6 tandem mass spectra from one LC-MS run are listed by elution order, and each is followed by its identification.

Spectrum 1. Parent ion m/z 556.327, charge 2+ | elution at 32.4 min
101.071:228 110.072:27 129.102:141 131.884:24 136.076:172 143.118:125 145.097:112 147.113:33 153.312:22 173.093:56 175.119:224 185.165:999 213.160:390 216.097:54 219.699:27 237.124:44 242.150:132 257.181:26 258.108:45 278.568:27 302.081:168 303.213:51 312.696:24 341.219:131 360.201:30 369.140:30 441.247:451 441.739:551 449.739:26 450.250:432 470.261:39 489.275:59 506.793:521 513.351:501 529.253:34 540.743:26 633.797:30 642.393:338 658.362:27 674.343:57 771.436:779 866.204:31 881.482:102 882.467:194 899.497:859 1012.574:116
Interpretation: VLQEEPIKR
Match confidence: very high
Not ruled out: n/a
Cleavages seen: 7 of 8 | Protein match: Exopolyphosphatase (BSQ49_04575, A0A3S6QNK2)
Annotation:
| m/z | ion |
|---|---|
| 101.071 | Imm-Q |
| 175.119 | y1 |
| 185.165 | a2 |
| 213.160 | b2 |
| 242.150 | internal LQ |
| 257.181 | y4(2+) |
| 258.108 | internal QE |
| 303.213 | y2 |
| 312.696 | y5-18(2+) |
| 341.219 | b3 |
| 441.247 | y7-18(2+) |
| 441.739 | y7-17(2+) |
| 450.250 | y7(2+) |
| 470.261 | b4 |
| 506.793 | y8(2+) |
| 513.351 | y4 |
| 642.393 | y5 |
| 771.436 | y6 |
| 881.482 | y7-18 |
| 882.467 | y7-17 |
| 899.497 | y7 |
| 1012.574 | y8 |

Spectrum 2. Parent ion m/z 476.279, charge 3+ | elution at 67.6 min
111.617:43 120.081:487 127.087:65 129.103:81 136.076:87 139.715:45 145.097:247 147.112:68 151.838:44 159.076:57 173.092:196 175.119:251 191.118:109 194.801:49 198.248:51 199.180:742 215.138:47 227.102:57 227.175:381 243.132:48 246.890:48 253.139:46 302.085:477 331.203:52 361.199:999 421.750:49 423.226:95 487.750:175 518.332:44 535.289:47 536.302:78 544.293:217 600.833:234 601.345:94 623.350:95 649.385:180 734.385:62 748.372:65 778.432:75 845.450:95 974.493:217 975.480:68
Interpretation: ILIIEDEKNLAR
Match confidence: high
Not ruled out: n/a
Cleavages seen: 5 of 11
Annotation:
| m/z | ion |
|---|---|
| 175.119 | y1 |
| 199.180 | a2 |
| 227.175 | b2 |
| 423.226 | y7(2+) |
| 487.750 | y8(2+) |
| 535.289 | y9-18(2+) |
| 544.293 | y9(2+) |
| 600.833 | y10(2+) |
| 845.450 | y7 |
| 974.493 | y8 |

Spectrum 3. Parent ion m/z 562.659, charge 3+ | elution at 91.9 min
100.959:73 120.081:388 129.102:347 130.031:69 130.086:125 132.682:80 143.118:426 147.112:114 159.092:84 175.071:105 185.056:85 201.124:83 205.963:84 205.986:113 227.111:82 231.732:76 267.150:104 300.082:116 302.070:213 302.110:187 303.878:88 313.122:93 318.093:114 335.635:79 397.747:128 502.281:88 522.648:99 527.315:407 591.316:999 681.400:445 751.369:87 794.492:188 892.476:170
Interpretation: GISRPGLLSTLPM[Oxidation]ISK
Match confidence: high
Not ruled out: n/a
Cleavages seen: 4 of 15 | Protein match: Phosphate acyltransferase (plsX, A0A3Q8CCI9)
Annotation:
| m/z | ion |
|---|---|
| 129.102 | y1-18 |
| 130.086 | y1-17 |
| 143.118 | a2 |
| 147.112 | y1 |
| 201.124 | internal IS |
| 397.747 | b8(2+) |
| 527.315 | y5-64 |
| 591.316 | y5 |
| 681.400 | b7 |
| 794.492 | b8 |
| 892.476 | y8 |

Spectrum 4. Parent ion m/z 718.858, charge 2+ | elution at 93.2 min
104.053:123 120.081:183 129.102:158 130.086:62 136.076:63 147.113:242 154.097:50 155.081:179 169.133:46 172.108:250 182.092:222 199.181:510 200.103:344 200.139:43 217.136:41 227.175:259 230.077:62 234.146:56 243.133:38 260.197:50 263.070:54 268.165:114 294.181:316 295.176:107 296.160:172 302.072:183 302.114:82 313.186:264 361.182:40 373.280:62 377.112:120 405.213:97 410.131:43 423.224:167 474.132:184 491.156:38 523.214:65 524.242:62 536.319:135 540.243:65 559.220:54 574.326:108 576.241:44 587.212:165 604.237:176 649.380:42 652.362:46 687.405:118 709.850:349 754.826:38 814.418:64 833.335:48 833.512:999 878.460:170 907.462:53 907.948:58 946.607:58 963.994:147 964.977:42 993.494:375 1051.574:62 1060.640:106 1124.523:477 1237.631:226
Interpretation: QAIMDDNLLEFK
Match confidence: very high
Not ruled out: n/a
Cleavages seen: 7 of 11 | Protein match: Queuine tRNA-ribosyltransferase (tgt, A0A3Q8CJZ6)
Annotation:
| m/z | ion |
|---|---|
| 104.053 | Imm-M |
| 120.081 | Imm-F |
| 129.102 | y1-18 |
| 130.086 | y1-17 |
| 147.113 | y1 |
| 172.108 | a2 |
| 182.092 | b2-18 |
| 199.181 | internal LL-28 |
| 200.103 | b2 |
| 227.175 | internal LL |
| 230.077 | internal DN |
| 243.133 | internal LE |
| 294.181 | y2 |
| 295.176 | b3-18 |
| 296.160 | b3-17 |
| 313.186 | b3 |
| 405.213 | y3-18 |
| 423.224 | y3 |
| 709.850 | p-18(2+) |
| 878.460 | y7 |
| 993.494 | y8 |
| 1124.523 | y9 |

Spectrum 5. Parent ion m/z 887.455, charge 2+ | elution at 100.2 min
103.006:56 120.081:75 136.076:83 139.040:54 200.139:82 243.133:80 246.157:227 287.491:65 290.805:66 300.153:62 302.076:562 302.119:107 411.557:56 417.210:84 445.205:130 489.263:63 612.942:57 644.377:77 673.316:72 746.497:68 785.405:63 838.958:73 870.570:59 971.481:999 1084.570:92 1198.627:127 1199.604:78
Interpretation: ELGYLNIPDDALVDAR
Match confidence: high
Not ruled out: n/a
Cleavages seen: 7 of 15 | Protein match: Ribonuclease J (rnj, A0A3S6QPX3)
Annotation:
| m/z | ion |
|---|---|
| 136.076 | Imm-Y |
| 243.133 | b2 |
| 246.157 | y2 |
| 300.153 | b3 |
| 445.205 | b4-18 |
| 644.377 | y6 |
| 673.316 | b6-17 |
| 785.405 | b7-18 |
| 971.481 | y9 |
| 1084.570 | y10 |
| 1198.627 | y11 |

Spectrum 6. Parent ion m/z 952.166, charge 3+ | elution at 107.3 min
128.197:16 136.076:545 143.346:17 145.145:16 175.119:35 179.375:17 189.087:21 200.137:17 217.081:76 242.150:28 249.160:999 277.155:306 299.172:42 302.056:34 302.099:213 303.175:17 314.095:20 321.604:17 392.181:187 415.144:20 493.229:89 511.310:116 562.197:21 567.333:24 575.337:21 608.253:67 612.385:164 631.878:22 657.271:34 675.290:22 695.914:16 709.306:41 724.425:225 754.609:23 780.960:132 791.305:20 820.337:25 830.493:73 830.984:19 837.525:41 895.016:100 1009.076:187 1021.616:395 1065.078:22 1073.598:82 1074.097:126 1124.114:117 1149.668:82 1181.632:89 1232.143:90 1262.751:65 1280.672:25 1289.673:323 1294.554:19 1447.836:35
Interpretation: YIDTDTELDEVLGQLQPSPKPVIQR
Match confidence: very high
Not ruled out: n/a
Cleavages seen: 18 of 24 | Protein match: DNA gyrase subunit B (gyrB, A0A3S6QLJ1)
Annotation:
| m/z | ion |
|---|---|
| 136.076 | Imm-Y |
| 175.119 | y1 |
| 189.087 | internal DT-28 |
| 217.081 | internal DT |
| 242.150 | internal QL |
| 249.160 | a2 |
| 277.155 | b2 |
| 299.172 | internal LGQ |
| 303.175 | y2 |
| 392.181 | b3 |
| 493.229 | b4 |
| 511.310 | y9(2+) |
| 575.337 | y10(2+) |
| 608.253 | b5 |
| 612.385 | y5 |
| 631.878 | y11(2+) |
| 695.914 | y12(2+) |
| 709.306 | b6 |
| 724.425 | y13(2+) |
| 780.960 | y14(2+) |
| 820.337 | b7-18 |
| 830.493 | y15(2+) |
| 837.525 | y7 |
| 895.016 | y16(2+) |
| 1009.076 | y18(2+) |
| 1021.616 | y9 |
| 1065.078 | y19-17(2+) |
| 1073.598 | y19(2+) |
| 1074.097 | y19(2+) iso1 |
| 1124.114 | y20(2+) |
| 1149.668 | y10 |
| 1181.632 | y21(2+) |
| 1232.143 | y22(2+) |
| 1262.751 | y11 |
| 1280.672 | y23-18(2+) |
| 1289.673 | y23(2+) |
| 1294.554 | b11 |
| 1447.836 | y13 |

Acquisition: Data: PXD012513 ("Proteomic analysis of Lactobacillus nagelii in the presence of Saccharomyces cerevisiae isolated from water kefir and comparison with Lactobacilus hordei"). Sample conditions: organism: Liquorilactobacillus hordei; strain: TMW 1.1822; material: whole culture cells; treatment: none (single culture); time: 10 hour; medium: water kefir medium. The protease here was trypsin. Spectra were recorded on Q Exactive HF using HCD fragmentation.